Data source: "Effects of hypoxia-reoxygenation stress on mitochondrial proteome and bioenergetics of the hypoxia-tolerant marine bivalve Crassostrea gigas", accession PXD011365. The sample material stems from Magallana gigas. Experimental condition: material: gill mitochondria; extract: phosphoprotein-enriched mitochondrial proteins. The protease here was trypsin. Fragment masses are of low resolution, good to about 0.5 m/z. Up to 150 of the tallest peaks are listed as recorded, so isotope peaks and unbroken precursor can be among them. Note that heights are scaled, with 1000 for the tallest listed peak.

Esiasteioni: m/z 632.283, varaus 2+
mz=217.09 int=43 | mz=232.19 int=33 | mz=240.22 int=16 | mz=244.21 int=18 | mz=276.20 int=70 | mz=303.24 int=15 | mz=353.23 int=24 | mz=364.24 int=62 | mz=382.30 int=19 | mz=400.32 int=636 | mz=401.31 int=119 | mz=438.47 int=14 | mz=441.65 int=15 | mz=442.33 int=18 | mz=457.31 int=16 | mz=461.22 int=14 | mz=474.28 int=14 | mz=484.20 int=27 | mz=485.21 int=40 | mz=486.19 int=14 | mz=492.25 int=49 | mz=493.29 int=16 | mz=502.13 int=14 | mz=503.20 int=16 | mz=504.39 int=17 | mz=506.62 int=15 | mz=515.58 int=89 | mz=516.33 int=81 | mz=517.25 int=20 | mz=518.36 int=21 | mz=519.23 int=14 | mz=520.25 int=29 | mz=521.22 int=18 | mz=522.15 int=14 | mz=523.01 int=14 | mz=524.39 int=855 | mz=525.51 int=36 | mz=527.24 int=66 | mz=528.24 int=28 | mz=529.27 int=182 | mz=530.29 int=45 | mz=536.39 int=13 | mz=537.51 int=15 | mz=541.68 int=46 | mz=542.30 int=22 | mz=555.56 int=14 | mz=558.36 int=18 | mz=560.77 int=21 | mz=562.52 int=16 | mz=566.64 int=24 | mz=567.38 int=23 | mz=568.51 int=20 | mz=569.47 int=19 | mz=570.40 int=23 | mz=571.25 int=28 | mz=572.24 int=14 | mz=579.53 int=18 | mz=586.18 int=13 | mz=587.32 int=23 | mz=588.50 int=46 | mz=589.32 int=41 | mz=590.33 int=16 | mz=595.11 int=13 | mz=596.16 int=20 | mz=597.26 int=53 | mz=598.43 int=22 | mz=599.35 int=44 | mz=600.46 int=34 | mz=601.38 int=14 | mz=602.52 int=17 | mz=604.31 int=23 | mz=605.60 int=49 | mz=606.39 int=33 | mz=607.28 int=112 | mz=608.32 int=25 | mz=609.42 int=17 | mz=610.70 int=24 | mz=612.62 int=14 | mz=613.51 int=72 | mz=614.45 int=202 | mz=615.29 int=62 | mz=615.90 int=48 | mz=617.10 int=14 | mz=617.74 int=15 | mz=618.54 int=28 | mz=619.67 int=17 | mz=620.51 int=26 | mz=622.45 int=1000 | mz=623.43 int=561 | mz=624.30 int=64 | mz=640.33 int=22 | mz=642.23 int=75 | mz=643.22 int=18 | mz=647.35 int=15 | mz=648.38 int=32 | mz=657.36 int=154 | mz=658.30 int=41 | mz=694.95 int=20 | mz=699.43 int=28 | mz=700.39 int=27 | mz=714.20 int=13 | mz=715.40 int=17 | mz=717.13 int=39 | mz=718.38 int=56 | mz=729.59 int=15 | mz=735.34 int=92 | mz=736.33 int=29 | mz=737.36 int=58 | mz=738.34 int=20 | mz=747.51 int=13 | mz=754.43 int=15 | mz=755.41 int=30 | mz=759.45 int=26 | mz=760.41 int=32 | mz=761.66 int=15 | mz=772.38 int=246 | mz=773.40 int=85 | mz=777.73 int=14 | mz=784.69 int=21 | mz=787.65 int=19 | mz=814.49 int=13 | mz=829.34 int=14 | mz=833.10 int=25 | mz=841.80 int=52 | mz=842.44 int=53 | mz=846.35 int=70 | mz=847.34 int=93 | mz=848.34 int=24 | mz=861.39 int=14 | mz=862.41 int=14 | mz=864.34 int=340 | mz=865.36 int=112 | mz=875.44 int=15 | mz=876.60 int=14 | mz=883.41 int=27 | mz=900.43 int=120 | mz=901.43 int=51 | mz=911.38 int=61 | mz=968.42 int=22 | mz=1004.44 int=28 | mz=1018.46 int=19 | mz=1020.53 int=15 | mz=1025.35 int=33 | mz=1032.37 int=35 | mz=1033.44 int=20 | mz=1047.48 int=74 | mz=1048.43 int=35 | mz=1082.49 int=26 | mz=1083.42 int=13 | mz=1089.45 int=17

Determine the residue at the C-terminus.
Arginine [R].

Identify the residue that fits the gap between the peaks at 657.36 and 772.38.
Measured gap 115.02 versus residue mass 115.03: a match to aspartate (D).

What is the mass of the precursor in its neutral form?
Using (m/z − 1.00728) × 2, the mass is 1262.551 Da.

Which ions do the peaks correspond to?
232.19 y_2 +GR; 400.32 y_4 +PA; 529.27 y_5 +E; 657.36 y_6 +Q; 772.38 y_7 +D; 900.43 y_8 +Q; 1047.48 y_9 +F; 524.39 y_9++; 217.09 b_2 +SE; 364.24 b_3 +F; 492.25 b_4 +Q; 607.28 b_5 +D; 735.34 b_6 +Q; 864.34 b_7 +E; 1032.37 b_9 +PA; 640.33 y_6-NH3; 883.41 y_8-NH3; 718.38 b_6-NH3; 846.35 b_7-H2O; 847.34 b_7-NH3; 401.31 y_4 M+1; 493.29 b_4 M+1; 530.29 y_5 M+1; 608.32 b_5 M+1; 658.30 y_6 M+1; 736.33 b_6 M+1; 773.40 y_7 M+1; 848.34 b_7-NH3 M+1; 865.36 b_7 M+1; 901.43 y_8 M+1; 1033.44 b_9 M+1; 1048.43 y_9 M+1

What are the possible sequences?
- SEFQDQEPAGR - 0.99

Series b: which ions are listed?
b2, b3, b4, b5, b6, b7 and b9.

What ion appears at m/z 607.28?
For m/z 607.28, the assignment is b_5: the first 5 residues (SEFQD), charge 1+.